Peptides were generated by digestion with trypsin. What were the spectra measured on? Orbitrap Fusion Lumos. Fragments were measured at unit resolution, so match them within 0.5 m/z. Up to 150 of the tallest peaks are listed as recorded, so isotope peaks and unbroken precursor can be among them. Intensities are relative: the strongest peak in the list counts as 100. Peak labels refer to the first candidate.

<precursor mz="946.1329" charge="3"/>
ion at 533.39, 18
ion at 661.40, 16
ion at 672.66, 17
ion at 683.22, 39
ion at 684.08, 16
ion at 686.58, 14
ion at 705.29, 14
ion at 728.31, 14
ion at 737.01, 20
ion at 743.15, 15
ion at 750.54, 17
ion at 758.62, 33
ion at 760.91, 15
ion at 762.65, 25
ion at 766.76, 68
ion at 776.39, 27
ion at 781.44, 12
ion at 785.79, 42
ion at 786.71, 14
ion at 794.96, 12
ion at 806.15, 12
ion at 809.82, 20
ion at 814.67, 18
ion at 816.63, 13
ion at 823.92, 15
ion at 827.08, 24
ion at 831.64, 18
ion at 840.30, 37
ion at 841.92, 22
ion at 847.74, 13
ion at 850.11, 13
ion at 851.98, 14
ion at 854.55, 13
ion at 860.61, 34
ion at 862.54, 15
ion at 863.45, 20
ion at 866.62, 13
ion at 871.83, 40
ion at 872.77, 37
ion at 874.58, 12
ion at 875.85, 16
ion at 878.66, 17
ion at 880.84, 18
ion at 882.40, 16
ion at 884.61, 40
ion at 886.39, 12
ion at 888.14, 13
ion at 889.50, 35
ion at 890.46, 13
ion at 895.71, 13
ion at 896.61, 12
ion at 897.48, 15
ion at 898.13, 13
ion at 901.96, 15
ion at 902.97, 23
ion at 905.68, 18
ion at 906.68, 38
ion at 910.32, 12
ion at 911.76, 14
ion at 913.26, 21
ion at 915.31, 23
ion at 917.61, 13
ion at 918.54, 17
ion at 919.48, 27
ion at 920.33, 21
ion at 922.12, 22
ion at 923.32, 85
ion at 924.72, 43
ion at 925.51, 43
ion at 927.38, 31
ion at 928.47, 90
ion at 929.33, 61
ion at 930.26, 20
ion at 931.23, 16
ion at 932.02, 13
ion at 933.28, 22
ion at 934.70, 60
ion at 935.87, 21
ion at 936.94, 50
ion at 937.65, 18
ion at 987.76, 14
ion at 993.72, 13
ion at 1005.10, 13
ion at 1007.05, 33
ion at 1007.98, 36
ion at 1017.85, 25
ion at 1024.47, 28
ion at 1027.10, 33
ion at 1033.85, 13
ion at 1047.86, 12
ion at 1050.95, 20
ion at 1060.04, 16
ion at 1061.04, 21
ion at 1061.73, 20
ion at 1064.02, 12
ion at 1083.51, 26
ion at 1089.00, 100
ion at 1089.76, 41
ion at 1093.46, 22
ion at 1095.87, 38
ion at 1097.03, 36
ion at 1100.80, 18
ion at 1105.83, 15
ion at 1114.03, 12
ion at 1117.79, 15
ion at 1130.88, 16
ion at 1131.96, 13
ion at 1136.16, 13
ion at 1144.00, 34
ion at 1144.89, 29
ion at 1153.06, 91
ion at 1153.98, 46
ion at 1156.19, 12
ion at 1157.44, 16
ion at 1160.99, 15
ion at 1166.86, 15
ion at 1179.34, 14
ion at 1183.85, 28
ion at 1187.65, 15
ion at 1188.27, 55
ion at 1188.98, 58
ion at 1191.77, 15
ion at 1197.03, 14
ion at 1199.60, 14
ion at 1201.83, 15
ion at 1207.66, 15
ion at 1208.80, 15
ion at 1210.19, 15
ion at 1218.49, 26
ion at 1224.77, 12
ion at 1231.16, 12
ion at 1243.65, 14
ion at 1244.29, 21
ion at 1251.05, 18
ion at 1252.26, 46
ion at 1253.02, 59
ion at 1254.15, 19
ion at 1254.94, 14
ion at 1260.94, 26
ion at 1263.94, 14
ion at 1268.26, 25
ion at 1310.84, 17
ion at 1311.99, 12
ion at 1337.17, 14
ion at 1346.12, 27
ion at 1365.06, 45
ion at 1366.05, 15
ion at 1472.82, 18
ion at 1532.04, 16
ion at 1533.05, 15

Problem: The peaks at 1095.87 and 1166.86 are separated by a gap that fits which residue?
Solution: With a residue mass of 71.04, alanine (A) matches the gap of 70.99.

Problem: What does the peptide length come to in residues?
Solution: The peptide is 25 residues long.

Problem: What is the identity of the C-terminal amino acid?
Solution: K = lysine.

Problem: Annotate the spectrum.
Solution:
y7 672.66
y10 1095.87
y11 1166.86
y13 1365.06
y13²⁺ 683.22
y14²⁺ 776.39
y19²⁺ 1089.00
y20²⁺ 1153.06
y21²⁺ 1188.27
y22²⁺ 1252.26
b5 533.39
b6 661.40
b12 1472.82
b12²⁺ 737.01
b15²⁺ 871.83
b21²⁺ 1218.49
b24²⁺ 1346.12
y8 or b13²⁺ 785.79
y13 iso1 1366.05

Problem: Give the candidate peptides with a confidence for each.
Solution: DAM[+15.9949]QAQYVHPEWPTAFYLQAAALAK
ID confidence: 0.99

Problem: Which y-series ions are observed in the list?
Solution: y7, y10, y11, y13, y14, y19, y20, y21 and y22.

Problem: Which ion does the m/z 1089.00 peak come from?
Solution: m/z: 1089.00 | Ion: y19²⁺ | Description: the last 19 residues (YVHPEWPTAFYLQAAALAK), charge 2+